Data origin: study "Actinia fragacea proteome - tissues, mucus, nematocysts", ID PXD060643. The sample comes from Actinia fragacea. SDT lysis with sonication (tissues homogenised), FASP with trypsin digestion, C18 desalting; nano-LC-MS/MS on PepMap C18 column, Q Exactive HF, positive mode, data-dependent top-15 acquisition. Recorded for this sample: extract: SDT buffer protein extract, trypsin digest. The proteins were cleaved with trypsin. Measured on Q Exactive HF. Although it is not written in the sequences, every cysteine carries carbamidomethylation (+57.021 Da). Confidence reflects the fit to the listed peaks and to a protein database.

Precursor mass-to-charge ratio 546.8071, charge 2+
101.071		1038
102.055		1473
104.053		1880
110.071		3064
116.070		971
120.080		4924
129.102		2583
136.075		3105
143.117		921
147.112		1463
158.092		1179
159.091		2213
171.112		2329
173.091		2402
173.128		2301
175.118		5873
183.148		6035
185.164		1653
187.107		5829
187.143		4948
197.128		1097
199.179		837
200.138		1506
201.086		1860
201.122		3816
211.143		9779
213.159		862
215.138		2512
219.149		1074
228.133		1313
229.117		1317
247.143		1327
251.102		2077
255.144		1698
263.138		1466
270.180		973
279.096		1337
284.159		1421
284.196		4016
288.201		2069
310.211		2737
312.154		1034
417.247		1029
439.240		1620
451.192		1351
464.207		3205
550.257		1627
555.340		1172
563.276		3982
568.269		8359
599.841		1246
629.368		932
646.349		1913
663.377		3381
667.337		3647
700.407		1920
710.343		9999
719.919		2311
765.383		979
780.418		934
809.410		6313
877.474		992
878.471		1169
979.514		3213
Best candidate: IGIVFVSSDR
P(correct): 99%
Also possible: none found
Modified residues: none
Elemental formula: C49H81N13O15
Precursor error: +2.0 ppm
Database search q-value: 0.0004
Interpreted peaks:
| m/z | ion |
|---|---|
| 120.080 | Imm-F |
| 143.117 | a2 |
| 158.092 | y1-NH3 |
| 171.112 | b2 |
| 175.118 | y1 |
| 270.180 | int(GIV) |
| 284.196 | b3 |
| 417.247 | int(GIVF) |
| 464.207 | y4 |
| 563.276 | y5 |
| 710.343 | y6 |
| 809.410 | y7 |
| 979.514 | y9 |